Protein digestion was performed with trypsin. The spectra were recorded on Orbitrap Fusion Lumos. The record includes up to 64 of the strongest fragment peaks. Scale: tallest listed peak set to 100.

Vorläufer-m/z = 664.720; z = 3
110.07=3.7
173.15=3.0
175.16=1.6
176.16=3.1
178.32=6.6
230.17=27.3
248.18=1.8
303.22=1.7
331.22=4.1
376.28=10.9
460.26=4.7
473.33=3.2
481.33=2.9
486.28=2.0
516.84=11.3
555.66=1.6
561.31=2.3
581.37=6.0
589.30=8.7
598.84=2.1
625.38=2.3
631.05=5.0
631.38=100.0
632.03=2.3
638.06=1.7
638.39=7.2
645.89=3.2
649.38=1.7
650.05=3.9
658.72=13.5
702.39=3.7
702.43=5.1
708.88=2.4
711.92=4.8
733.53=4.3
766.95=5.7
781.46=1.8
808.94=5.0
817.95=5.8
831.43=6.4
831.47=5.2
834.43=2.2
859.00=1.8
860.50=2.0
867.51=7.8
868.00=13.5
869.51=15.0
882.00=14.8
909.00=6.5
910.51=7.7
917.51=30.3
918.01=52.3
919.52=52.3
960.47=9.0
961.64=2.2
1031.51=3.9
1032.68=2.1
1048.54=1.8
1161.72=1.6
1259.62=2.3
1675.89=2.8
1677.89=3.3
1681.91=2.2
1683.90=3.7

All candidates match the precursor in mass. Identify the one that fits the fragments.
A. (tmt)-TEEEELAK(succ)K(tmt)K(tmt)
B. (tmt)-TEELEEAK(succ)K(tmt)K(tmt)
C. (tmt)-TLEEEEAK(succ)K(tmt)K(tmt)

(tmt)-TEELEEAK(succ)K(tmt)K(tmt), option B.

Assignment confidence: 90%
Labelled peaks: {"intact tag": 230.17, "a1": 303.22, "b1": 331.22, "y1": 376.28, "b2": 460.26, "y3²⁺": 481.33, "y4²⁺": 516.84, "a3": 561.31, "y5²⁺": 581.37, "b3": 589.30, "y6²⁺": 645.89, "precursor-H2O³⁺": 658.72, "b4": 702.39, "y7²⁺": 702.43, "y2": 733.53, "y8²⁺": 766.95, "b9²⁺": 808.94, "b5": 831.43, "y9²⁺": 831.47, "b6": 960.47, "y3": 961.64, "b7": 1031.51, "y4": 1032.68, "y5": 1161.72, "b8": 1259.62}